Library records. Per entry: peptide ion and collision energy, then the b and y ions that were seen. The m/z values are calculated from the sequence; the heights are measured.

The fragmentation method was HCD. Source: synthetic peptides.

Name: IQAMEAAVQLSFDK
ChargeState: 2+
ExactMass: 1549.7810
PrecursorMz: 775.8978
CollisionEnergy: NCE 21
      Mass        int Annotation
  147.1128       0.09         y1
  242.1499       0.75         b2
  262.1397       0.04         y2
  313.1870       0.34         b3
  409.2082       0.10         y3
  444.2275       0.15         b4
  496.2402       0.19         y4
  573.2701       0.10         b5
  609.3243       0.12         y5
  644.3073       0.14         b6
  715.3444       0.10         b7
  719.3558       0.21      y13^2
  737.3828       0.25         y6
  814.4128       0.11         b8
  836.4512       0.28         y7
  907.4883       0.22         y8
  942.4713       0.09         b9
  978.5255       0.34         y9
 1055.5554       0.06        b10
 1107.5681       0.37        y10
 1238.6085       0.27        y11
 1289.6559       0.04        b12
 1309.6456       1.00        y12

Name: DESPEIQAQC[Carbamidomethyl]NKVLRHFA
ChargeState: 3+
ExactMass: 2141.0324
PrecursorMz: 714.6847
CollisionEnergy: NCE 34
      Mass        int Annotation
  237.1234       0.08         y2
  245.0768       1.00         b2
  332.1089       0.17         b3
  374.1823       0.14         y3
  435.7690       0.01       y7^2
  530.2834       0.14         y4
  558.2042       0.02         b5
  572.8058       0.06       y9^2
  636.8351       0.05      y10^2
  643.3674       0.20         y5
  672.3537       0.24      y11^2
  736.3830       0.26      y12^2
  742.4359       0.16         y6
  792.9250       0.30      y13^2
  857.4463       0.14      y14^2
  905.9727       0.27      y15^2
  949.4887       0.10      y16^2
  984.5737       0.05         y8
 1144.6044       0.07         y9
 1272.6630       0.04        y10
 1343.7001       0.04        y11

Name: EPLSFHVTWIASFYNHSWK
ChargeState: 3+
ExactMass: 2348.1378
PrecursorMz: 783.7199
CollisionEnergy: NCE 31
      Mass        int Annotation
  147.1128       0.34         y1
  227.1026       0.08         b2
  333.1921       0.16         y2
  417.6983       0.09       y6^2
  420.2242       0.21         y3
  491.2325       0.25       y7^2
  534.7485       0.29       y8^2
  557.2831       0.34         y4
  570.2671       0.21       y9^2
  605.8164       0.05      b10^2
  626.8091       0.06      y10^2
  671.3260       0.45         y5
  711.3461       0.09         b6
  810.4145       0.12         b7
  819.9068       0.05      y13^2
  834.3893       0.66         y6
  888.4363       0.05      y14^2
  911.4622       0.12         b8
  961.9705       0.05      y15^2
  981.4577       0.37         y7
 1005.4865       0.07      y16^2
 1068.4897       0.85         y8
 1097.5415       0.11         b9
 1110.5549       0.05      y18^2
 1139.5269       1.00         y9
 1252.6110       0.21        y10
 1539.7379       0.09        y12

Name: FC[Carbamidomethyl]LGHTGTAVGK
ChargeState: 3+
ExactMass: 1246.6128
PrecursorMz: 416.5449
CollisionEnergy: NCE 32
      Mass        int Annotation
  147.1128       0.29         y1
  152.1050       0.01       y3^2
  204.1343       1.00         y2
  303.2027       0.25         y3
  308.1064       0.28         b2
  317.1819       0.01       y7^2
  358.6629       0.01       b6^2
  374.2398       0.11         y4
  385.7114       0.34       y8^2
  414.2221       0.34       y9^2
  421.1904       0.01         b3
  437.6974       0.01       b8^2
  470.7642       0.29      y10^2
  473.2160       0.01       b9^2
  475.2875       0.07         y5
  478.2119       0.02         b4
  532.3090       0.31         y6
  550.7795       0.32      y11^2
  615.2708       0.01         b5
  633.3566       0.39         y7
  716.3185       0.01         b6
  770.4155       0.07         y8
  827.4370       0.20         y9
  874.3876       0.01         b8
  940.5211       0.01        y10
  945.4247       0.02         b9

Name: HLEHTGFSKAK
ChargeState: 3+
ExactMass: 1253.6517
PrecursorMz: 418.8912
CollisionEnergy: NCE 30
      Mass        int Annotation
  147.1128       0.78         y1
  218.1499       0.23         y2
  251.1503       0.89         b2
  259.1295       1.00       b4^2
  309.6534       0.26       b5^2
  338.1641       0.26       b6^2
  369.7109       0.23       y7^2
  380.1928       0.81         b3
  433.2769       0.56         y4
  517.2518       0.20         b4
  580.3453       0.24         y5
  637.3668       0.94         y6
  738.4145       0.28         y7

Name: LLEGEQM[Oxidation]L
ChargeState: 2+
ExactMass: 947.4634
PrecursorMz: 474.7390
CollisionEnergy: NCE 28
      Mass        int Annotation
  132.1019       0.52         y1
  227.1754       1.00         b2
  279.1373       0.46         y2
  356.2180       0.17         b3
  407.1959       0.15         y3
  542.2820       0.17         b5
  593.2599       0.03         y5
  670.3406       0.52         b6
  817.3760       0.17         b7
  835.3866       0.11         y7

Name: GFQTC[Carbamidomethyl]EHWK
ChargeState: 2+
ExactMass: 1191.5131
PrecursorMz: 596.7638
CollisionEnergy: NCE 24
      Mass        int Annotation
  147.1128       0.11         y1
  205.0972       0.22         b2
  333.1557       0.16         b3
  333.1921       0.29         y2
  434.2034       0.07         b4
  470.2510       0.10         y3
  494.7189       0.55       y7^2
  568.2531       0.11       y8^2
  599.2936       0.11         y4
  759.3243       0.29         y5
  860.3719       1.00         y6
  988.4305       0.36         y7
 1046.4149       0.14         b8